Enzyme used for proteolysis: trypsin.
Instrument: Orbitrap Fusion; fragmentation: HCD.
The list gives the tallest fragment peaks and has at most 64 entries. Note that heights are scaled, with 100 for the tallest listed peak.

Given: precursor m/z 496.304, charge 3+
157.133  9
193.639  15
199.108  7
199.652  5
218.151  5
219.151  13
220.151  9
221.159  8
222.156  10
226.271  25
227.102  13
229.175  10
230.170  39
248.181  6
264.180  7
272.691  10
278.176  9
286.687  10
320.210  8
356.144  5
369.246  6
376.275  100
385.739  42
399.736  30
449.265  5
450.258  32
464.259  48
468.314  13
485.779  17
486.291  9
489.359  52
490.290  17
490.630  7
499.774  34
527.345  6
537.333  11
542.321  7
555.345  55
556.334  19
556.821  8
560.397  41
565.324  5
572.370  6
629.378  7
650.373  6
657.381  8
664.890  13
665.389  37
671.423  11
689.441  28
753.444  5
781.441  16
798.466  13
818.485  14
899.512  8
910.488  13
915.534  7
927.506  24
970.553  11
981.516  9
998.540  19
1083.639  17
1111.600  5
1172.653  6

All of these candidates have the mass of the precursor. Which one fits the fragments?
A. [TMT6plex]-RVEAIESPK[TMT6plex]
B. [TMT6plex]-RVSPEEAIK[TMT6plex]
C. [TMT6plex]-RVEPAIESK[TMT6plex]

B ([TMT6plex]-RVSPEEAIK[TMT6plex]).

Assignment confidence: 99%
Fragment ions: 376.275 is y1, 555.345 is b3-NH3, 489.359 is y2, 464.259 is b6(2+), 560.397 is y3, 230.170 is intact tag, 499.774 is b7(2+), 399.736 is b5(2+), 689.441 is y4, 927.506 is b6, 998.540 is b7, 781.441 is b5-NH3, 193.639 is b1(2+), 818.485 is y5, 910.488 is b6-NH3, 227.102 is internal PE, 798.466 is b5, 468.314 is b2-NH3, 970.553 is a7, 671.423 is y4-H2O, 286.687 is b3(2+), 981.516 is b7-NH3, 278.176 is b3-NH3(2+), 899.512 is a6, 915.534 is y6, 542.321 is y8-H2O(2+), 199.108 is internal PE-CO, 490.630 is p-NH3(3+), 572.370 is b3, 449.265 is y6-H2O(2+), 356.144 is internal PEE